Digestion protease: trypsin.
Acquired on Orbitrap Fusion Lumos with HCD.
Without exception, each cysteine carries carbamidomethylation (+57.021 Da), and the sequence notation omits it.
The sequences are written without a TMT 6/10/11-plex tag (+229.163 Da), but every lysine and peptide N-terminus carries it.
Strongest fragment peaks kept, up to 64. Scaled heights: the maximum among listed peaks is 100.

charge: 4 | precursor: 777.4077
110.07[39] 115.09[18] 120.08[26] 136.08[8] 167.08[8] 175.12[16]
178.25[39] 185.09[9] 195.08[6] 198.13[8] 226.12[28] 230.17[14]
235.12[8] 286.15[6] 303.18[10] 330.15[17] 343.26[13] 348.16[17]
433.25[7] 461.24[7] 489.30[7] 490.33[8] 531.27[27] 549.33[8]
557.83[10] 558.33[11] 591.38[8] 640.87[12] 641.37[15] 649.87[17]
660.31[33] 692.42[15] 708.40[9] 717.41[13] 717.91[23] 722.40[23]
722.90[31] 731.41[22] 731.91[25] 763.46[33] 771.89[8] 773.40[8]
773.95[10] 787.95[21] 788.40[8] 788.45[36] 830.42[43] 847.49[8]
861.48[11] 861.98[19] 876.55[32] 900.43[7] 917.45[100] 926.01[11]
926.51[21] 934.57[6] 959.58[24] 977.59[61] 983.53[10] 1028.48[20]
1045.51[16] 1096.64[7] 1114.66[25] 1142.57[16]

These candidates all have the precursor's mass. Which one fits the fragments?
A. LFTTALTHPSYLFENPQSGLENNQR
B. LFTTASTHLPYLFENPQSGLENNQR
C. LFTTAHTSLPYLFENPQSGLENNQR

Candidate A. Counting the matched b and y ions gives 23 for A, 19 for B and 19 for C.

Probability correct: 0.99
Assignments:
110.07	Imm-H
120.08	Imm-F
136.08	Imm-Y
167.08	int(PS-H2O)
175.12	y1
185.09	int(PS)
198.13	int(PQ-CO)
226.12	int(PQ)
230.17	tag ion
235.12	int(HP)
286.15	y2-NH3
303.18	y2
330.15	int(PSY-H2O)
343.26	b1
348.16	int(PSY)
461.24	int(PSYL)
490.33	b2
531.27	y4
557.83	b8^2+
558.33	b8^2+ M+1
591.38	b3
640.87	b10-H2O^2+
641.37	b10-H2O^2+ M+1
649.87	b10^2+
660.31	y5
692.42	b4
722.40	b11-H2O^2+
722.90	b11-H2O^2+ M+1
731.41	b11^2+
731.91	b11^2+ M+1
763.46	b5
773.40	y6
787.95	b12^2+
788.45	b12^2+ M+1
830.42	y7
861.48	b13^2+
861.98	b13^2+ M+1
876.55	b6
900.43	y8-NH3
917.45	y8
926.01	b14^2+
926.51	b14^2+ M+1
959.58	b7-H2O
977.59	b7
1028.48	y9-NH3
1045.51	y9
1096.64	b8-H2O
1114.66	b8
1142.57	y10